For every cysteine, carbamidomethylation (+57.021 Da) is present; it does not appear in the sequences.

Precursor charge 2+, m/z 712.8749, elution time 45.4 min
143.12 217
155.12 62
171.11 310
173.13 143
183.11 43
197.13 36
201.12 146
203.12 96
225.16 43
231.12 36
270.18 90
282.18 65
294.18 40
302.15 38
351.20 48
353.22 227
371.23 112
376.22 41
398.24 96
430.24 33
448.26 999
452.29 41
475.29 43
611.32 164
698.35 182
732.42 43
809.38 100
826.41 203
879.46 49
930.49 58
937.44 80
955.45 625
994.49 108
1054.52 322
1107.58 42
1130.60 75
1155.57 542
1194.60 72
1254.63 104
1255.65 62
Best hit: AVVTVEQSYPGFK
Estimated probability: 99%
Modified residues: none
Calculated mass: 1423.7347 Da
Explained intensity: 82%
Bond coverage: 10 of 12
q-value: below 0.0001
Order not fixed by the main ion series: A1-V2, F12-K13
Fragment assignments:
- 143.12: a(2)
- 171.11: b(2)
- 173.13: internal-VT-28
- 183.11: internal-VT-18
- 201.12: internal-VT
- 270.18: b(3)
- 294.18: y(2)
- 302.15: internal-PGF
- 351.20: y(3)
- 353.22: b(4)-18
- 371.23: b(4)
- 430.24: y(4)-18
- 448.26: y(4)
- 452.29: b(5)-18
- 611.32: y(5)
- 698.35: y(6)
- 809.38: y(7)-17
- 826.41: y(7)
- 937.44: y(8)-18
- 955.45: y(8)
- 1054.52: y(9)
- 1155.57: y(10)
- 1254.63: y(11)
Likely co-fragmented peptide: VMSLDM(+15.99)GTVVAGTK (2+), giving b(2) 231.12, y(4) 376.22, y(5) 475.29, y(8) 732.42, y(9) 879.46, y(10) 994.49, y(12) 1194.60

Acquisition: Sampled organism(s): Staphylococcus aureus. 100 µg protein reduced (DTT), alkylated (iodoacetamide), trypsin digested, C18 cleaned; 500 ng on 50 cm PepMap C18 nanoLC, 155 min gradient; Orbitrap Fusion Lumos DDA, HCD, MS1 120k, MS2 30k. Proteolysis: trypsin. The experiment used Orbitrap Fusion Lumos as its mass spectrometer.